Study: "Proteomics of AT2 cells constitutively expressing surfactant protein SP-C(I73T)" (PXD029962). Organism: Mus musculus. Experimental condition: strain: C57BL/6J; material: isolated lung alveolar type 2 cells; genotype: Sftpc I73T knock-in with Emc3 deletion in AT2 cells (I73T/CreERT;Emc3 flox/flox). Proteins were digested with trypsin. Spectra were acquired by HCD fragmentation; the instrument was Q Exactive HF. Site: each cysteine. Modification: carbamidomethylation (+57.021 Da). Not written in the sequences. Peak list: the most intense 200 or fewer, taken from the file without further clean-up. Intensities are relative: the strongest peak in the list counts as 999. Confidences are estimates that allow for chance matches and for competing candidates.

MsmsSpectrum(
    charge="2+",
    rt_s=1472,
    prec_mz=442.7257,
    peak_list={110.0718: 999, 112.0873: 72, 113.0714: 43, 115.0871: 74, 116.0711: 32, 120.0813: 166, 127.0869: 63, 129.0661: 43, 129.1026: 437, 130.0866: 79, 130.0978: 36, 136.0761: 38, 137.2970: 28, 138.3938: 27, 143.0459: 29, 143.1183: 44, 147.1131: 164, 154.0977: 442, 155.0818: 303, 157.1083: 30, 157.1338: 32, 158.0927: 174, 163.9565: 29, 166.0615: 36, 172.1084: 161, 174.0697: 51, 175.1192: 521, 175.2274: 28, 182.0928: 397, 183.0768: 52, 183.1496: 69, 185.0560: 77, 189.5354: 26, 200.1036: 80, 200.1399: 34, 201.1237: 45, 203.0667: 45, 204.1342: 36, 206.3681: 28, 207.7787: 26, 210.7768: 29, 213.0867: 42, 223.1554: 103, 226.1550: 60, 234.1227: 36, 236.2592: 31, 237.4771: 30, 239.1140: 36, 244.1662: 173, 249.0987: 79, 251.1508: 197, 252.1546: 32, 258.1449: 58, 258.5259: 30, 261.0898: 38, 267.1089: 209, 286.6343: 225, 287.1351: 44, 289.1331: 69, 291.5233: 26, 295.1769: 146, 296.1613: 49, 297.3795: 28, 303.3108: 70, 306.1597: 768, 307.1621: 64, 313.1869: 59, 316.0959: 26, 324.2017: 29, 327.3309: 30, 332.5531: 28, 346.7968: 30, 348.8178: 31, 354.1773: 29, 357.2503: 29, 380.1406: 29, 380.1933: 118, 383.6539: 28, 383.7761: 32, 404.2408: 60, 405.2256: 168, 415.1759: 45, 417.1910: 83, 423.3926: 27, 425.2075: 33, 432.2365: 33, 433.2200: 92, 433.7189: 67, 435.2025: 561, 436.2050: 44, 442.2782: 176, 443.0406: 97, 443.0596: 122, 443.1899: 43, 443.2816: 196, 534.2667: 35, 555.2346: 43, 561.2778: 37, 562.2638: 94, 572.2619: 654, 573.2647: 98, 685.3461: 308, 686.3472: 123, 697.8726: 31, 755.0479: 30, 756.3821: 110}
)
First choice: QALHEMR (0.99)
Molecular formula: C36H61N13O11S | Monoisotopic mass: 883.4334 Da | Intensity explained: 60% | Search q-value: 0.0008 | Taxon: Mus musculus | Precursor neutral mass: 883.437 Da | Specificity: one end was not made by the enzyme
Fragment ions:
175.1192: y1+ +R
306.1597: y2+ +M
435.2025: y3+ +E
572.2619: y4+ +H
286.6343: y4++
685.3461: y5+ +L
756.3821: y6+ +A
200.1036: b2+ +QA
313.1869: b3+ +L
157.1083: y1-H2O+
158.0927: y1-NH3+
289.1331: y2-NH3+
417.1910: y3-H2O+
555.2346: y4-NH3+
182.0928: b2-H2O+
183.0768: b2-NH3+
295.1769: b3-H2O+
296.1613: b3-NH3+
432.2365: b4-H2O+
433.2200: b4-NH3+
561.2778: b5-H2O+
562.2638: b5-NH3+
172.1084: a2+
223.1554: int LH-CO
239.1140: int HE-CO
249.0987: int HE-H2O
251.1508: int LH
261.0898: int EM
267.1089: int HE
380.1933: int LHE
110.0718: imm H
112.0873: imm R-NH3
252.1546: int LH M+1
287.1351: y4++ M+1
307.1621: y2+ M+1
436.2050: y3+ M+1
573.2647: y4+ M+1
686.3472: y5+ M+1